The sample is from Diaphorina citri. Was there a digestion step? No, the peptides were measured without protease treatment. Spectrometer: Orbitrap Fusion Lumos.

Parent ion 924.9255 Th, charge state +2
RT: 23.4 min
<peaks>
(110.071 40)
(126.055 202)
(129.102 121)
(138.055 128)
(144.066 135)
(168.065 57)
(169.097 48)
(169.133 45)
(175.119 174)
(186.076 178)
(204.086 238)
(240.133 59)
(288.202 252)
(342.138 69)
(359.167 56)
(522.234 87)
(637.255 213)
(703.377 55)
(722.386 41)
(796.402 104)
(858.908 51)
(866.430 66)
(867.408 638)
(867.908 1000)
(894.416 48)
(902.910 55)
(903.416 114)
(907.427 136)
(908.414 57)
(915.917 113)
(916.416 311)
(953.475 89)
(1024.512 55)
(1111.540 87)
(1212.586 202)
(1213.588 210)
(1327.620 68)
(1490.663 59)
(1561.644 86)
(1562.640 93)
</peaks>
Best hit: DSRYDTSASYGTAGELR
ID confidence: confident
Could also be: none
Monoisotopic mass: 1847.8286 Da
Precursor error: +4.3 ppm
From protein: Uncharacterized protein LOC103523210 (LOC103523210, A0A1S3DR14)
Precursor neutral mass: 1847.836 Da
Assigned peaks:
175.119,y1+
288.202,y2+
342.138,b3-NH3+
359.167,b3+
522.234,b4+
637.255,b5+
703.377,y7+
858.908,y16-NH3++
866.430,y8+
867.408,y16++
867.908,y16++ isotope
915.917,prec-H2O++
916.416,prec-NH3++
953.475,y9+
1024.512,y10+
1111.540,y11+
1212.586,y12+
1213.588,y12+ isotope
1327.620,y13+
1490.663,y14+
1561.644,b15+
1562.640,b15+ isotope